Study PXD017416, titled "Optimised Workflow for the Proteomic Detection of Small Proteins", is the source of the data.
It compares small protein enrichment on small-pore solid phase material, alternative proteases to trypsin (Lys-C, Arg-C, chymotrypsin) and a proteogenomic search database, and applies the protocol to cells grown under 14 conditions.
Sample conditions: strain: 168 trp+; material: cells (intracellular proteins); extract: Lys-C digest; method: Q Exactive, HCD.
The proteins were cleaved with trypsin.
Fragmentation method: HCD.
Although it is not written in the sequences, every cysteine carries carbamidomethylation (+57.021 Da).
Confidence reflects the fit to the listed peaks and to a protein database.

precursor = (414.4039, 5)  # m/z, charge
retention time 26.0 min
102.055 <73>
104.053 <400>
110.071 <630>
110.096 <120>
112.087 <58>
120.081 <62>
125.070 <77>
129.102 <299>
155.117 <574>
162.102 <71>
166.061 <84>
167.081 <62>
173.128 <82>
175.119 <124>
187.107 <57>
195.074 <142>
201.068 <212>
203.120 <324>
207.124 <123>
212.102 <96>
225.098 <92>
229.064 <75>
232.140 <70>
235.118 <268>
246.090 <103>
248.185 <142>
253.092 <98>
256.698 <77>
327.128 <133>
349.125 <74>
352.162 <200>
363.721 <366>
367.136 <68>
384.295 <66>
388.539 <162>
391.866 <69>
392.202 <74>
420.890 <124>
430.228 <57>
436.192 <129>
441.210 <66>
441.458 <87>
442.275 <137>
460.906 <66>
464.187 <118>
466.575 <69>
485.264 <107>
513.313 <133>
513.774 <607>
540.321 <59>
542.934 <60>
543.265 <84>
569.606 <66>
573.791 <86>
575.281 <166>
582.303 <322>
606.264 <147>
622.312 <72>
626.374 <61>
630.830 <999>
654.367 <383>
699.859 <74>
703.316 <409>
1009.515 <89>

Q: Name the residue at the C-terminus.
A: Arginine, i.e. R.

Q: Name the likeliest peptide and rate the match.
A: VMNPNDHPHGGGEGRAPIGR, probability 99%

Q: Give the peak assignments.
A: 102.055 is imm. E, 104.053 is imm. M, 110.071 is imm. H, 112.087 is imm. R-NH3, 175.119 is y1, 203.120 is a2, 207.124 is internal-HP-CO, 212.102 is internal-NP, 225.098 is internal-DH-CO, 232.140 is y2, 235.118 is internal-HP, 246.090 is internal-MN, 253.092 is internal-DH, 327.128 is internal-PND, 363.721 is y7^2, 367.136 is internal-NDH, 388.539 is y12^3, 420.890 is y13^3, 442.275 is y4, 464.187 is internal-PNDH, 466.575 is y14^3, 485.264 is y10^2, 513.313 is y5, 513.774 is y11^2, 542.934 is y16^3, 543.265 is y16^3 iso1, 573.791 is y12-NH3^2, 575.281 is y17^3, 582.303 is y12^2, 622.312 is y13-NH3^2, 630.830 is y13^2, 1009.515 is y11-NH3

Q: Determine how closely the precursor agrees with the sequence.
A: We calculate m/z 414.4036, so the error is +0.7 ppm.